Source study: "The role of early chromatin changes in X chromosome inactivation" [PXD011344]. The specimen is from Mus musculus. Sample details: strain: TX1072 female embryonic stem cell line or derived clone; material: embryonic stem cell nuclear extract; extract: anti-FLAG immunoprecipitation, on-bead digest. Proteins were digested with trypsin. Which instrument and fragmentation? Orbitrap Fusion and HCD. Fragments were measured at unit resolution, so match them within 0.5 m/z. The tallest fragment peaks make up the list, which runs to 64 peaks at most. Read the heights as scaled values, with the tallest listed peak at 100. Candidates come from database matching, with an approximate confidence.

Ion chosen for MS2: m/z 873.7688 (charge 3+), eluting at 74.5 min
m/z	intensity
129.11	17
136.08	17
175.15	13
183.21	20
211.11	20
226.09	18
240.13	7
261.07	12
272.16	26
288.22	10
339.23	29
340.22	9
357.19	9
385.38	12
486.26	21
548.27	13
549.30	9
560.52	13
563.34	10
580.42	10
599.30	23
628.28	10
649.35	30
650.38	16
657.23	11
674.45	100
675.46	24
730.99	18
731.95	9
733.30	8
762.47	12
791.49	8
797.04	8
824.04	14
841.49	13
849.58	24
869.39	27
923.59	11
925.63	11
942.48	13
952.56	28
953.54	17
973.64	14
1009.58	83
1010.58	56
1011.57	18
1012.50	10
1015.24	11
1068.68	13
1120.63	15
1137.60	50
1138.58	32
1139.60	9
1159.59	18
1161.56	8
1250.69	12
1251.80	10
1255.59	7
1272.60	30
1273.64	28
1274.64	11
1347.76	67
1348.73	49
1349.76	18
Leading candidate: SSKDQQPQMELPLQGCSITYIPR (0.99)
Elemental formula: C112H183N31O37S2
Theoretical neutral mass: 2618.2833 Da
Precursor mass error: +0.5 ppm
Share of listed intensity explained: 63%
Cleavages seen: 13 of 22
Source protein: Actin filament-associated protein 1 (Afap1, Q80YS6)
Position in protein: 185-207
Taxon: Mus musculus
Order not fixed by the main ion series: S1-Q6, P7-E10, P22-R23
Marked peaks: y2 = 272.16 | y3 = 385.38 | y4 = 548.27 | y5 = 649.35 | y6 = 762.47 | y7 = 849.58 | y8 = 952.56 | y9 = 1009.58 | y10 = 1137.60 | y11 = 1250.69 | y12 = 1347.76 | y13²⁺ = 730.99 | y17²⁺ = 973.64 | b10 = 1159.59 | b10²⁺ = 580.42 | b11 = 1272.60 | y10-NH3 = 1120.63 | b11-NH3 = 1255.59 | b14-H2O²⁺ = 797.04 | y1 or b2 = 175.15 | y12²⁺ or b6 = 674.45 | immonium Y = 136.08 | y5+i = 650.38 | y8+i = 953.54 | y9+i = 1010.58 | y10+i = 1138.58 | y11+i = 1251.80 | b11+i = 1273.64 | y12+i = 1348.73